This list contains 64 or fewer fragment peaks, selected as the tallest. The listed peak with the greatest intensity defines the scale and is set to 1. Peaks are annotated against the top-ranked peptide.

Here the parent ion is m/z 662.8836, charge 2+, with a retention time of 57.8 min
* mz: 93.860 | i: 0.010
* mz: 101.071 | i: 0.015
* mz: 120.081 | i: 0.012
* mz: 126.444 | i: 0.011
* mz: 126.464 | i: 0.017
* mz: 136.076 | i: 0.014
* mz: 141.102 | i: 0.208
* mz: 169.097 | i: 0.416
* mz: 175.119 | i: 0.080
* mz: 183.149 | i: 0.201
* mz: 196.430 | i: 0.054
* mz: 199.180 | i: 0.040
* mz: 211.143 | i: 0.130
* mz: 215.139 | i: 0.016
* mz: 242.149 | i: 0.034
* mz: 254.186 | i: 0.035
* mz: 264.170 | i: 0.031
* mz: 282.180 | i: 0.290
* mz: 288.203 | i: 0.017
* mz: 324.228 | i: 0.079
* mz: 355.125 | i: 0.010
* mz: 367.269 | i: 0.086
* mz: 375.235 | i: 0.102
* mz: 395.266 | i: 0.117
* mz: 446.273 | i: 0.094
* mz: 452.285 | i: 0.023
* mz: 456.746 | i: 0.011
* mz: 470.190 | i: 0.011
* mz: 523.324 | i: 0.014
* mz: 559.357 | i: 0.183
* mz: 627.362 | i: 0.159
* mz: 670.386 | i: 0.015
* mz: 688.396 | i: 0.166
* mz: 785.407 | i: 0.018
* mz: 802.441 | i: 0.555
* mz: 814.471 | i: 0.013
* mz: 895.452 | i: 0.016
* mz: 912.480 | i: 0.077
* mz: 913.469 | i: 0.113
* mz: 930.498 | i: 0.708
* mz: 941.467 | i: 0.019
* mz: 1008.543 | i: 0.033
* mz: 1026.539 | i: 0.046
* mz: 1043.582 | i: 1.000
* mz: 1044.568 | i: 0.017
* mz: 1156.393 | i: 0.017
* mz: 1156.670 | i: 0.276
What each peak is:
y1+ +R 175.119
y2+ +L 288.203
y3+ +S 375.235
y4+ +A 446.273
y5+ +L 559.357
y6+ +E 688.396
y7+ +N 802.441
y8+ +Q 930.498
y9+ +L 1043.582
y10+ +I 1156.670
y11++ +P 627.362
b2+ +AP 169.097
b3+ +I 282.180
b4+ +L 395.266
b5+ +Q 523.324
y6-H2O+ 670.386
y7-NH3+ 785.407
y8-H2O+ 912.480
y8-NH3+ 913.469
y8-H2O++ 456.746
b3-H2O+ 264.170
a2+ 141.102
a3+ 254.186
a4+ 367.269
int. PI-CO 183.149
int. PI 211.143
int. LQ 242.149
int. PIL 324.228
int. PILQ 452.285
imm Q 101.071
Peptide: APILQNELASLR, 99%
Mods: none; Chemical formula: C58H101N17O18; Backbone bonds with an ion: 11 of 11; From protein: tyrosinase (SMACR_01459, A0A8S8ZTB1); Position in protein: 303-314; Organism: Sordaria macrospora; Measured neutral mass: 1323.753 Da; Stretches of unproven order: none

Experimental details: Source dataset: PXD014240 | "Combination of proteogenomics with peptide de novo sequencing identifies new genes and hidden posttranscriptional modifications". Source species: Sordaria macrospora. The sample: strain: R19027 (wild type); genotype: wild type; genome: PRJNA391581; material: mycelium; time: 7 days; medium: BMM liquid medium; method: trypsin digestion, pH 8. Proteins were cut into peptides with trypsin.